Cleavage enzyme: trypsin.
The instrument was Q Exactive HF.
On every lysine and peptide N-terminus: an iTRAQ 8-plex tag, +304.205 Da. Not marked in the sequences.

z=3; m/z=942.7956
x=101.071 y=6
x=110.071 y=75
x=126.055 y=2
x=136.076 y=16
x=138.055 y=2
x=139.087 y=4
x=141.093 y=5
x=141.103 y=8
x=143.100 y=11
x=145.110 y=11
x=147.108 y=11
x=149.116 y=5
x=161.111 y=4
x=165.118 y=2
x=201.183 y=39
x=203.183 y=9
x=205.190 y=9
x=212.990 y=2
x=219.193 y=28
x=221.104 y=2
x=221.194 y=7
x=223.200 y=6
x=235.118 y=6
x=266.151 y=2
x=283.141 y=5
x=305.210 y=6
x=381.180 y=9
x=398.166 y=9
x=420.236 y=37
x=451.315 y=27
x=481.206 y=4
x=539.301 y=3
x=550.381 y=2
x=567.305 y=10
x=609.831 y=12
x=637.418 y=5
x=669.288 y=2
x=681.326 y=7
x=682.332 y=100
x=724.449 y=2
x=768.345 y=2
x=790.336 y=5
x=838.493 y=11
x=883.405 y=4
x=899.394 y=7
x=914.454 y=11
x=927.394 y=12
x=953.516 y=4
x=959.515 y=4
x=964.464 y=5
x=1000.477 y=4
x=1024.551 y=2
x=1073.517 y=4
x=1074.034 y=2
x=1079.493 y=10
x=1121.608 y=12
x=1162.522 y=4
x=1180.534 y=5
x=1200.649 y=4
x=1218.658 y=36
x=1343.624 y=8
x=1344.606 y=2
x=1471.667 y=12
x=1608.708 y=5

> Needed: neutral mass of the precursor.
2825.365 Da, from (m/z − 1.00728) × 3.

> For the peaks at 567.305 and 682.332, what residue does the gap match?
That is a gap of 115.027, so it matches aspartate (D) (residue mass 115.027).

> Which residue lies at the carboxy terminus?
Lysine, written K.

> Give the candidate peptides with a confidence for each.
DFDPGQDTYQHPPADNSSVK
How sure: 99%
Competing matches: none in contention

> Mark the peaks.
451.32 -> y(1)+; 550.38 -> y(2)+; 637.42 -> y(3)+; 724.45 -> y(4)+; 838.49 -> y(5)+; 953.52 -> y(6)+; 1024.55 -> y(7)+; 1121.61 -> y(8)+; 1218.66 -> y(9)+; 609.83 -> y(9)++; 420.24 -> b(1)+; 567.31 -> b(2)+; 682.33 -> b(3)+; 964.46 -> b(6)+; 1079.49 -> b(7)+; 1180.53 -> b(8)+; 1471.67 -> b(10)+; 1608.71 -> b(11)+; 1200.65 -> y(9)-H2O+; 1162.52 -> b(8)-H2O+; 235.12 -> internal HP; 283.14 -> internal PGQ; 398.17 -> internal DPGQ; 101.07 -> Imm-Q; 110.07 -> Imm-H; 136.08 -> Imm-Y; 305.21 -> tag ion

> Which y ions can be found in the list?
y1, y2, y3, y4, y5, y6, y7, y8 and y9.